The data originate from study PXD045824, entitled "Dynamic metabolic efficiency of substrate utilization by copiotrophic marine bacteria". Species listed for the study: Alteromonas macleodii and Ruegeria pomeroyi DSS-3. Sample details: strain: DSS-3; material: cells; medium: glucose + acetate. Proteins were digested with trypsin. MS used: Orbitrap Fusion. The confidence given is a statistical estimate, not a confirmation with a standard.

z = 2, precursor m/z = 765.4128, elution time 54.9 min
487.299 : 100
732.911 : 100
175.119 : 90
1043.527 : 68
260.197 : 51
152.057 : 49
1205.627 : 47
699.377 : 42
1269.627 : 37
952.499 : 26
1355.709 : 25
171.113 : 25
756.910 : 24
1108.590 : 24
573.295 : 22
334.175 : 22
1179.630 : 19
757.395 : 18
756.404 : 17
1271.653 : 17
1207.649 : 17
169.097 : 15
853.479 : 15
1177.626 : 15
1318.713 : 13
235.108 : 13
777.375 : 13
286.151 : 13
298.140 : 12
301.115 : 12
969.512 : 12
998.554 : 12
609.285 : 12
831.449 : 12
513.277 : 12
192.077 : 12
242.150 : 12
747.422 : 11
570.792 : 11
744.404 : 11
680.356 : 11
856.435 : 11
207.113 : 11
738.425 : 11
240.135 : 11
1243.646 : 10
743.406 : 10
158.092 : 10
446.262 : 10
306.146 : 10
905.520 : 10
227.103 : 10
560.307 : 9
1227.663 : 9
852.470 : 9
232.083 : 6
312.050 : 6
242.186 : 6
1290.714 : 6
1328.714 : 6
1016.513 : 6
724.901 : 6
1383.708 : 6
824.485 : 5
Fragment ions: y1 175.119, y4 487.299, y6 699.377, y8 969.512, y12 2+ 680.356, b2 171.113, b3 334.175, b8 831.449, b10 1043.527, b12 1227.663, b13 1355.709, y1-NH3 158.092, y2-NH3 286.151, y8-NH3 952.499, y10-NH3 1108.590, y11-NH3 1179.630, precursor-H2O 2+ 756.404, precursor-NH3 2+ 756.910, AY-CO internal 207.113, AY internal 235.108, LQ internal 242.150, AYA internal 306.146
Ranking:
  VAYAGVNRPDALQR (99%)
Modifications: none; Chemical formula: C66H108N22O20; Matched intensity: 46%; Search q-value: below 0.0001; Species: Ruegeria pomeroyi